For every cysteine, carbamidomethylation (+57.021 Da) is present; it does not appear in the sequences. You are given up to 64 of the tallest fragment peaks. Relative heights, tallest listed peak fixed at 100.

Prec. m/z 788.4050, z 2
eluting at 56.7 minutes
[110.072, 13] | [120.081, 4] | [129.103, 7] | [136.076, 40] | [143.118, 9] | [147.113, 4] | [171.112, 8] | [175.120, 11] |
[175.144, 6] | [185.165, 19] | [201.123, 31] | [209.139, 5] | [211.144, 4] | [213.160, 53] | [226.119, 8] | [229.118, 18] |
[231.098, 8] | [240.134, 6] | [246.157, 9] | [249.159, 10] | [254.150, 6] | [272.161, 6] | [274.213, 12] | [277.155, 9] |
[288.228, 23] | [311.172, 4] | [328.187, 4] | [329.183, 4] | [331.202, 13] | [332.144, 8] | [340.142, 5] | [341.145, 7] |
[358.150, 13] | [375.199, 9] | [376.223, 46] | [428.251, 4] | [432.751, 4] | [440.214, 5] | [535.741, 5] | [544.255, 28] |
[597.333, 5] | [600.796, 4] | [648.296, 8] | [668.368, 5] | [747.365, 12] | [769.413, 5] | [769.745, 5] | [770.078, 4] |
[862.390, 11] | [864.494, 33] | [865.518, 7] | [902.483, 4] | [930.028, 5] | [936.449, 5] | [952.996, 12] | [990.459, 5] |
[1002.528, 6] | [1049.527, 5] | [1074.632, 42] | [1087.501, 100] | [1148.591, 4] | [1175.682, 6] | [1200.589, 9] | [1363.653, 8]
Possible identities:
1) VLYLPQDVSADEAR (99%)
Mods: none; Chemical formula: C69H110N18O24; Mass error: +0.9 ppm; Bonds covered: 10 of 13; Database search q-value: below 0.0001; Protein match: ABC transporter, ATP-binding protein (MXAN_3986, Q1D5A7); Neutral mass: 1574.795 Da
Peak labels: 175.120 is y1, 246.157 is y2, 375.199 is y3, 648.296 is y6, 747.365 is y7, 862.390 is y8, 990.459 is y9, 1087.501 is y10, 544.255 is y10(2+), 1200.589 is y11, 600.796 is y11(2+), 1363.653 is y12, 213.160 is b2, 376.223 is b3, 535.741 is y10-NH3(2+), 185.165 is a2, 211.144 is internal LP, 226.119 is internal PQ, 249.159 is internal LY-CO, 277.155 is internal LY, 341.145 is internal PQD, 440.214 is internal PQDV, 136.076 is Y immonium
Another precursor seems to contribute: AVTETPIPVAPEPVR [z=2] - 171.112 is b2, 272.161 is b3, 597.333 is y5, 668.368 is y6, 864.494 is y8, 1074.632 is y10, 1175.682 is y11

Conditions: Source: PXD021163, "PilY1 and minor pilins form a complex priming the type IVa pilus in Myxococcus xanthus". Species of origin: Myxococcus xanthus DK 1622. Conditions of this sample: strain: DK1622 derivative. The digest was prepared with trypsin. MS used: Q Exactive.